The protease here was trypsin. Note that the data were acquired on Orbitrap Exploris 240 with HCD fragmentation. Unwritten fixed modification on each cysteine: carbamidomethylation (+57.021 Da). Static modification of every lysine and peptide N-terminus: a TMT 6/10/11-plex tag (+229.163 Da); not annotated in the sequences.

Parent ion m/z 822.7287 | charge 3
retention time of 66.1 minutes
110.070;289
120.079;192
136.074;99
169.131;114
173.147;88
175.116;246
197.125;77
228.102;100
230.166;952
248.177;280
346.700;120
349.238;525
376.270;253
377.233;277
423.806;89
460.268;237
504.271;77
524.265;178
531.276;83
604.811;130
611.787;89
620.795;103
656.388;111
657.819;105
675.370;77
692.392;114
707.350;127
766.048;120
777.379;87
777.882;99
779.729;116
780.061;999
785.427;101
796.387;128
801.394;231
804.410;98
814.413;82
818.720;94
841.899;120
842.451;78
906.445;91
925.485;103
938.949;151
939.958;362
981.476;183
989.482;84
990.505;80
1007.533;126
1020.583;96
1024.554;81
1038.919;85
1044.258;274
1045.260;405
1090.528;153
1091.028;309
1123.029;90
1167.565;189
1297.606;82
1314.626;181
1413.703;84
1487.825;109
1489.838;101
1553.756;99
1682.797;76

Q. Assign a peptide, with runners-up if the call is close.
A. FM[+15.9949]PVEGM[+15.9949]VFCSVECKR
Estimated probability: 99%

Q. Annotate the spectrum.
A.
175.116,y1
692.392,y3
346.700,y3++
1007.533,y6
504.271,y6++
1167.565,y7
1314.626,y8
657.819,y8++
1413.703,y9
707.350,y9++
377.233,b1
524.265,b2
906.445,b6
675.370,y3-NH3
804.410,y4-NH3
990.505,y6-NH3
1297.606,y8-NH3
1553.756,y11-CH4SO
1682.797,y12-CH4SO
460.268,b2-CH4SO
656.388,b4-CH4SO
785.427,b5-CH4SO
842.451,b6-CH4SO
989.482,b7-CH4SO
349.238,a1
801.394,precursor-CH4SO+++
120.079,immonium F
230.166,tag ion

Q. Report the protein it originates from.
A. Testin (Tes, P47226), residues 405 to 420.

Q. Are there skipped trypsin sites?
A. The missed-cleavage count is 1, with no cut after K15.

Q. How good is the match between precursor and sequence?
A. Calculated m/z: 822.7400; error: -13.7 ppm.